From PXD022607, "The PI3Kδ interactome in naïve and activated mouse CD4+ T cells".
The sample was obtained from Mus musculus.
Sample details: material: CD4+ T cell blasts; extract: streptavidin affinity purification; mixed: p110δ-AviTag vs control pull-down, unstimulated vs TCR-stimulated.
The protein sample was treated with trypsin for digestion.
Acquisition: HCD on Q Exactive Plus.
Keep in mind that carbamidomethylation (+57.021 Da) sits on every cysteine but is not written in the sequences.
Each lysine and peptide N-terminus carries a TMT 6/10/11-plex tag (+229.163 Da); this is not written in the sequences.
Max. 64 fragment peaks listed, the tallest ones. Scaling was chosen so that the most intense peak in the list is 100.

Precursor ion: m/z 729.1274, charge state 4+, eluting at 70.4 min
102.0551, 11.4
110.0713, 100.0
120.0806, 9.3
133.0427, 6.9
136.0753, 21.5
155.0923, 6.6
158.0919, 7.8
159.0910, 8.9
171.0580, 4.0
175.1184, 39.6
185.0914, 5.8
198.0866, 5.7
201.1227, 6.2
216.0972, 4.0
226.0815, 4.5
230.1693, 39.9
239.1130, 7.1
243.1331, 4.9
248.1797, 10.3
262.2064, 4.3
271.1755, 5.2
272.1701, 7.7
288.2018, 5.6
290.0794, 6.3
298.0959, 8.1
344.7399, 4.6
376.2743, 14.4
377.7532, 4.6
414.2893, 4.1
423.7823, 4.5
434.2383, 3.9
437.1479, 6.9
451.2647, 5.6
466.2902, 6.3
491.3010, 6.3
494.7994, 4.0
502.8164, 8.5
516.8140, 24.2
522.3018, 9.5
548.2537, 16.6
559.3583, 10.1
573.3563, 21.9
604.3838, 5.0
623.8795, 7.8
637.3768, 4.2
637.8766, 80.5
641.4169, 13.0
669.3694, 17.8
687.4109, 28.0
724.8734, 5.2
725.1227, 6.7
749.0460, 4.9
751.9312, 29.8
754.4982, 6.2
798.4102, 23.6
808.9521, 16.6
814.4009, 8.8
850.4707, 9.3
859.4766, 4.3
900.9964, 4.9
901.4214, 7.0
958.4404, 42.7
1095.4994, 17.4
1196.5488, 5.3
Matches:
#1 TKWGTIEVENTTHCEFAYLR - very strong
Modifications: only the fixed ones | Theoretical neutral mass: 2912.4897 Da | Share of listed intensity explained: 81% | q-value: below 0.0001 | Protein: Septin-9 (Septin9, Q80UG5)
Peak labels: 175.12 [y1 +R]; 288.20 [y2 +L]; 451.26 [y3 +Y]; 522.30 [y4 +A]; 669.37 [y5 +F]; 798.41 [y6 +E]; 958.44 [y7 +C]; 1095.50 [y8 +H]; 548.25 [y8++]; 1196.55 [y9 +T]; 344.74 [b2++ +TK]; 466.29 [b4++ +WG]; 516.81 [b5++ +T]; 573.36 [b6++ +I]; 637.88 [b7++ +E]; 687.41 [b8++ +V]; 751.93 [b9++ +E]; 808.95 [b10++ +N]; 859.48 [b11++ +T]; 749.05 [b15+++]; 158.09 [y1-NH3]; 271.18 [y2-NH3]; 434.24 [y3-NH3]; 850.47 [b11-H2O++]; 901.00 [b12-H2O++]; 724.87 [prec-NH3++++]; 198.09 [NT-H2O internal]; 216.10 [NT internal]; 239.11 [TH internal]; 243.13 [IE internal]; 290.08 [CE internal]; 298.10 [HC internal]; 437.15 [CEF internal]; 102.06 [imm E]; 110.07 [imm H]; 120.08 [imm F]; 133.04 [imm C(cam)]; 136.08 [imm Y]; 159.09 [imm W]; 230.17 [tag ion]; 725.12 [prec-NH3++++ iso1]